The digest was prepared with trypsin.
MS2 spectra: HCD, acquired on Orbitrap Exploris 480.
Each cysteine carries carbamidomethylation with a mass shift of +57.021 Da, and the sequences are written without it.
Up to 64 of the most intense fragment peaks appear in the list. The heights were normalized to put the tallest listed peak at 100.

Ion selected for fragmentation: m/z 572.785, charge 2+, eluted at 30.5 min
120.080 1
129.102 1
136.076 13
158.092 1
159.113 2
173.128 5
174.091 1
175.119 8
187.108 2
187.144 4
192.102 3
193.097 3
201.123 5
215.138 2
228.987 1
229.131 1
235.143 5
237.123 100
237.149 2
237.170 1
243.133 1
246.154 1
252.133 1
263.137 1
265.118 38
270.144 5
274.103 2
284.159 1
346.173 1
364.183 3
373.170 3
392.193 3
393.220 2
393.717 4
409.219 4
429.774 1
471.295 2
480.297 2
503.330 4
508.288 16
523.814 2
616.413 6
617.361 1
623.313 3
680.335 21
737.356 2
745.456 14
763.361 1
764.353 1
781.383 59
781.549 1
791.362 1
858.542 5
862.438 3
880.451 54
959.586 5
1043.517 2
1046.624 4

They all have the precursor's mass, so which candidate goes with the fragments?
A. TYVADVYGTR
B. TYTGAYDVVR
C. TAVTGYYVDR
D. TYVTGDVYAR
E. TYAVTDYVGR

It's D: TYVTGDVYAR. Matched b and y ions: 6 for A, 4 for B, 2 for C, 11 for D and 4 for E.

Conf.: 99%
Identified fragments:
mz,ion
136.076,imm Y
158.092,y1-NH3
173.128,internal VT-CO
175.119,y1
201.123,internal VT
229.131,y2-NH3
235.143,internal YV-CO
237.123,a2
246.154,y2
263.137,internal YV
265.118,b2
274.103,internal TGD
346.173,b3-H2O
364.183,b3
373.170,internal VTGD
392.193,y3-NH3
409.219,y3
508.288,y4
623.313,y5
680.335,y6
764.353,y7-NH3
781.383,y7
862.438,y8-H2O
880.451,y8
1043.517,y9